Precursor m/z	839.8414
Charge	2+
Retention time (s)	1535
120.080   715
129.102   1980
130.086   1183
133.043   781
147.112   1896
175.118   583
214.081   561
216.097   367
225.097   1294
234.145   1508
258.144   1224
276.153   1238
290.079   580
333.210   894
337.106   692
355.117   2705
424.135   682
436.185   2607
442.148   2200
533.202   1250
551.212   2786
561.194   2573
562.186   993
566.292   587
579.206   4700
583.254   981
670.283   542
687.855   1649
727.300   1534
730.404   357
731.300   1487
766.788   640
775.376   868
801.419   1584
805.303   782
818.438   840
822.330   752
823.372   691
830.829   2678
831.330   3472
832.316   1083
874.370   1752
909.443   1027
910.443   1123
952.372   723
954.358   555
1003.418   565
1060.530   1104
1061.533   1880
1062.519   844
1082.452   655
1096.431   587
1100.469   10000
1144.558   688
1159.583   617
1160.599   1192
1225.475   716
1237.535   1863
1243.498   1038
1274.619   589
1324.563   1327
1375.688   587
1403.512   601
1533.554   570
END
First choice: C[Carbamidomethyl]GHSHPEFGSFC[Carbamidomethyl]EK, firm
PTMs: carbamidomethylation on C1 and carbamidomethylation on C12 | Elemental formula: C71H99N21O23S2 | Matched intensity: 71% | Backbone bonds with an ion: 12 of 13 | From protein: N-sulfoglucosamine sulfohydrolase (100119668, A0A7M7GF08) | Position in protein: 186-199 | Protein's organism: Nasonia vitripennis | Neutral mass: 1677.668 Da | Order not fixed by the main ion series: C1-G2
Assignments: y9+ 1100.469; b5+ 579.206; precursor-NH3++ 831.330; a5+ 551.212; b3+ 355.117; precursor-H2O++ 830.829; y3+ 436.185; b5-H2O+ 561.194; b4+ 442.148; y1-H2O+ 129.102; y1+ 147.112; y10+ 1237.535; y7+ 874.370; y6+ 727.300; y12++ 731.300; y11+ 1324.563; int(HS) 225.097; y2+ 276.153; y2-H2O+ 258.144; y1-NH3+ 130.086; b11+ 1243.498; y4+ 583.254; b7+ 805.303; a1+ 133.043; b8+ 952.372; b11-H2O+ 1225.475; Imm-F 120.080; b3-H2O+ 337.106; b4-H2O+ 424.135; y9-H2O+ 1082.452; b13++ 766.788; b12+ 1403.512; b10+ 1096.431; int(C[Carbamidomethyl]E) 290.079; y8+ 1003.418; y5+ 670.283

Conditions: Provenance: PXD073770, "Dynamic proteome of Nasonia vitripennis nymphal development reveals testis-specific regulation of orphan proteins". Sample: Nasonia vitripennis. The peptides result from digestion with trypsin. The spectra were recorded on Q Exactive HF.